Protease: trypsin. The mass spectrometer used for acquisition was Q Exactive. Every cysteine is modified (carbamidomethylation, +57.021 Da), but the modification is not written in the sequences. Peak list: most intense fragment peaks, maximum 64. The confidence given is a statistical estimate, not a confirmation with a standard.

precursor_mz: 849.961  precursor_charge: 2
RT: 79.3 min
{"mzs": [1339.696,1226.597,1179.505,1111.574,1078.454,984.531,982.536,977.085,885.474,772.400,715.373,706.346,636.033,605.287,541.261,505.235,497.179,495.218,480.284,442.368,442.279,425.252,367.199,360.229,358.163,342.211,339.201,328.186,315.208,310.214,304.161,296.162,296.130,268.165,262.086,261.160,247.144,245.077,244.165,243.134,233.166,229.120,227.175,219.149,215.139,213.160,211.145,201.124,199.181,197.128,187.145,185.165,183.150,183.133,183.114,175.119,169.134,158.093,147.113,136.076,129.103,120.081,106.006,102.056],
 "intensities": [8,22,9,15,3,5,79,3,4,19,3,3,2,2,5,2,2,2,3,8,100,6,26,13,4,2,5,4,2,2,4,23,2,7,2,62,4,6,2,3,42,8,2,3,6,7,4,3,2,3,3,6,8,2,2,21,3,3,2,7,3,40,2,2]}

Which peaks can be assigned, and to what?
- 442.279: y4
- 982.536: y10
- 261.160: b2
- 233.166: a2
- 120.081: immonium F
- 1226.597: y12
- 175.119: y1
- 772.400: y8
- 1111.574: y11
- 360.229: b3
- 1339.696: y13
- 183.150: int. PL-CO
- 229.120: int. LD
- 268.165: int. PLG
- 213.160: int. VL
- 185.165: int. VL-CO
- 425.252: y4-NH3
- 245.077: int. DE
- 984.531: b9
- 541.261: int. PLGGTD
- 358.163: int. LDE
- 885.474: y9
- 328.186: int. VLD
- 211.145: int. PL
- 247.144: int. FV
- 715.373: y7
- 169.134: int. PV-CO
- 197.128: int. PV
- 201.124: int. LD-CO
- 158.093: y1-NH3
- 219.149: int. FV-CO
- 605.287: y12-NH3(2+)
- 102.056: immonium E

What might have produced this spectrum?
LFVLDEPLGGTDPVAR
ID confidence: confident